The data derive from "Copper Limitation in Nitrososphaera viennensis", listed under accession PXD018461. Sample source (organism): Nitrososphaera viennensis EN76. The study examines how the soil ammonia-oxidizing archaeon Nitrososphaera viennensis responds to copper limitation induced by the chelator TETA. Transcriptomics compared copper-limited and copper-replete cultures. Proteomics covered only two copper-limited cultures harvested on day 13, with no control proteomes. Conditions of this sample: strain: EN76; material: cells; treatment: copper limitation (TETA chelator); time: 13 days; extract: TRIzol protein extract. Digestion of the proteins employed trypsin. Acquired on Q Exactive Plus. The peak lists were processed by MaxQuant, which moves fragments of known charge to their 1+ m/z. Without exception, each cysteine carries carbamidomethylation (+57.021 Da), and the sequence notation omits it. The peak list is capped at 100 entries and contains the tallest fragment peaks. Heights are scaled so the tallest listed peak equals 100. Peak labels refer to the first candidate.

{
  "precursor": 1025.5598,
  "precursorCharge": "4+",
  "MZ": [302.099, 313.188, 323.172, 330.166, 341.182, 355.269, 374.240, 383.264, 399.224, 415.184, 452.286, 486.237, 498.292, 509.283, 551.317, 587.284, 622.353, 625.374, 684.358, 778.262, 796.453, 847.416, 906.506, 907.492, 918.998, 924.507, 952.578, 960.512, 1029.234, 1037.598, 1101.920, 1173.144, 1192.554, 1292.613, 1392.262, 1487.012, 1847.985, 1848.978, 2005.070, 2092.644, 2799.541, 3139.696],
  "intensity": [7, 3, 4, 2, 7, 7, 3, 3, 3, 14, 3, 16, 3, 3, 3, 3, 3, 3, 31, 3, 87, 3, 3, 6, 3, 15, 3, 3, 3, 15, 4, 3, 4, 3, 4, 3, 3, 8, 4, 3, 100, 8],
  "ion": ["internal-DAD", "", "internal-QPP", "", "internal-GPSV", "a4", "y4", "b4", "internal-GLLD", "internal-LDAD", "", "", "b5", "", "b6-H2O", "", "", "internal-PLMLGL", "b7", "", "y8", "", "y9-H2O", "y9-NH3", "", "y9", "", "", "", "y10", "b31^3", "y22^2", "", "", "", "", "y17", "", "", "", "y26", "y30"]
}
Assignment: VGLLDADIYGPSVPLMLGLKAQPEVENNKIQPPEVAGVK [90%]
Calculated mass: 4098.2075 Da
Error: +0.6 ppm
Bond coverage: 11 of 38
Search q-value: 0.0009
Protein match: Iron-sulfur cluster carrier protein (NVIE_003770, A0A060HCV6)
Location: 128-166
Precursor neutral mass: 4098.210 Da